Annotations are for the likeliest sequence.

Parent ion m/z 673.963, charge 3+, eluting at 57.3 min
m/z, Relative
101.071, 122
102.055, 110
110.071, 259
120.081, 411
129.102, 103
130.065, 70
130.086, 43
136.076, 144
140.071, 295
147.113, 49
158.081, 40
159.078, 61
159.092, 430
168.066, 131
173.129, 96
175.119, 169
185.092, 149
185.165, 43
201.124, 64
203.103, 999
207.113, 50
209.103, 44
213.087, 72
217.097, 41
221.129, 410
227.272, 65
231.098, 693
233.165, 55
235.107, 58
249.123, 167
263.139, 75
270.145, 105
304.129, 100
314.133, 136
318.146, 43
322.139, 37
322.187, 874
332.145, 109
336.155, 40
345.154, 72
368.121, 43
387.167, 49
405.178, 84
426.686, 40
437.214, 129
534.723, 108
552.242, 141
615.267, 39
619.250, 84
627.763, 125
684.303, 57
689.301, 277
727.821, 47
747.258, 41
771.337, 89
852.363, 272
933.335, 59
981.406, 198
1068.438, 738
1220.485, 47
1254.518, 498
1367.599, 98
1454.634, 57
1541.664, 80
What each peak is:
- y1 +R, 175.119
- y2 +F, 322.187
- y3 +D, 437.214
- y4 +D, 552.242
- y5 +H, 689.301
- y5(2+), 345.154
- y6 +Y, 852.363
- y6(2+), 426.686
- y7 +E, 981.406
- y8 +S, 1068.438
- y8(2+), 534.723
- y9 +W, 1254.518
- y9(2+), 627.763
- y10 +L, 1367.599
- y10(2+), 684.303
- y11 +S, 1454.634
- y11(2+), 727.821
- y12 +S, 1541.664
- y12(2+), 771.337
- b2 +TE, 231.098
- b3 +T, 332.145
- y9-NH3(2+), 619.250
- b2-H2O, 213.087
- b3-H2O, 314.133
- a2, 203.103
- SL-CO internal, 173.129
- SL internal, 201.124
- FS-CO internal, 207.113
- FS-H2O internal, 217.097
- TF-CO internal, 221.129
- FS internal, 235.107
- TF internal, 249.123
- FSS-H2O internal, 304.129
- TFS-H2O internal, 318.146
- FSS internal, 322.139
- TFS internal, 336.155
- HDD internal, 368.121
- immonium E, 102.055
- immonium H, 110.071
- immonium F, 120.081
- immonium Y, 136.076
- immonium W, 159.092
Interpretation: TETFSSLWSEYHDDFR (99%)
Modifications: none | Formula: C91H122N22O31 | Backbone bonds with an ion: 14 of 15 | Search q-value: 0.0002 | Observed mass: 2018.867 Da | Cleavage: one end was not made by the enzyme | Residues the ladder does not order: T1-E2

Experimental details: Peptides were generated by digestion with trypsin. The data were collected using HCD fragmentation.